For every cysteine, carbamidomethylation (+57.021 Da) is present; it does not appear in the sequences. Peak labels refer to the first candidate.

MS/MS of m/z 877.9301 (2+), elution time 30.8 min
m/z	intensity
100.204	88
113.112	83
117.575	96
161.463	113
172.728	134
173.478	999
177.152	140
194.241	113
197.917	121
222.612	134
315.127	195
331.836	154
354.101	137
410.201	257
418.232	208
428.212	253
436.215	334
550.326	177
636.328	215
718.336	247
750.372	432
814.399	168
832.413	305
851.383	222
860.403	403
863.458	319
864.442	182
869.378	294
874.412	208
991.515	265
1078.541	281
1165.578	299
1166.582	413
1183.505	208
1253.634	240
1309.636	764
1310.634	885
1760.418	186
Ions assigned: 436.215 is y4 | 636.328 is y6 | 750.372 is y7 | 863.458 is y8 | 991.515 is y9 | 1078.541 is y10 | 1165.578 is y11 | 1309.636 is y13 | 315.127 is b4-H2O | 428.212 is b5-H2O | 1166.582 is y11 M+1 | 1310.634 is y13 M+1
Best match: SGTSLGSSSQLNSLSSSR
P(correct): 90%
PTMs: none | Share of listed intensity explained: 45% | Bonds covered: 8 of 17 | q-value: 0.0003 | From protein: RNA-binding protein (puf1, B6JVI1) | Residues: 404-421

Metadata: The material is from Schizosaccharomyces japonicus. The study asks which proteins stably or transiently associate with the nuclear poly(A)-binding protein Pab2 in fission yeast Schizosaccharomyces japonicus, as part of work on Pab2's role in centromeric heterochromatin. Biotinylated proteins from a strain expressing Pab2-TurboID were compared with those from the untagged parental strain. Proteolysis: trypsin. Recorded with HCD fragmentation (instrument: Orbitrap Fusion).